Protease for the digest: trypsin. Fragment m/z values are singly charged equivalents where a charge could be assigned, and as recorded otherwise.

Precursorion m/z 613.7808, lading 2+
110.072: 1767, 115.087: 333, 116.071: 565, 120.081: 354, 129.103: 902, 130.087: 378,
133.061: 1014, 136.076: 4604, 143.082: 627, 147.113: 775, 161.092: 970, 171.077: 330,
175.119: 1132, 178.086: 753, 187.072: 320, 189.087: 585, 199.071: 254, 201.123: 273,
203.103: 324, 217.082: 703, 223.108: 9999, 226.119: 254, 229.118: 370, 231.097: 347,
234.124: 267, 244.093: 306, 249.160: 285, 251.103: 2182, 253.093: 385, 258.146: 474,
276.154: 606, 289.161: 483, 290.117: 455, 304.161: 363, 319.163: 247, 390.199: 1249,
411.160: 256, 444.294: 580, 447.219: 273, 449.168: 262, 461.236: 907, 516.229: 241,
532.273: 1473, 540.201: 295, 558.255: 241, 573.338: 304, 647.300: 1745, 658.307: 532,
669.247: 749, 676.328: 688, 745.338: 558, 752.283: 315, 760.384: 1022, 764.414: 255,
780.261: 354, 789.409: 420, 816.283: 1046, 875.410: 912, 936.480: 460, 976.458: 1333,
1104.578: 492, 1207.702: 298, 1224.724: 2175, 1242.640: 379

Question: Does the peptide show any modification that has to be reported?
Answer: No.

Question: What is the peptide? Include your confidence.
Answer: SYTDIDAANEK (99%)

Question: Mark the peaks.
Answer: 115.087 is AA-CO internal, 129.103 is y1-H2O, 130.087 is y1-NH3, 136.076 is Y immonium, 143.082 is AA internal, 147.113 is y1, 187.072 is DA internal, 189.087 is TD-CO internal, 199.071 is TD-H2O internal, 201.123 is DI-CO internal, 217.082 is TD internal, 223.108 is a2, 229.118 is DI internal, 244.093 is NE internal, 251.103 is b2, 258.146 is y2-H2O, 276.154 is y2, 390.199 is y3, 449.168 is b4-H2O, 461.236 is y4, 532.273 is y5, 647.300 is y6, 760.384 is y7, 875.410 is y8, 976.458 is y9

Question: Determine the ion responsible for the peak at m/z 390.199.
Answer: The peak at m/z 390.199 comes from y3, that is, the last 3 residues (NEK), charge 1+.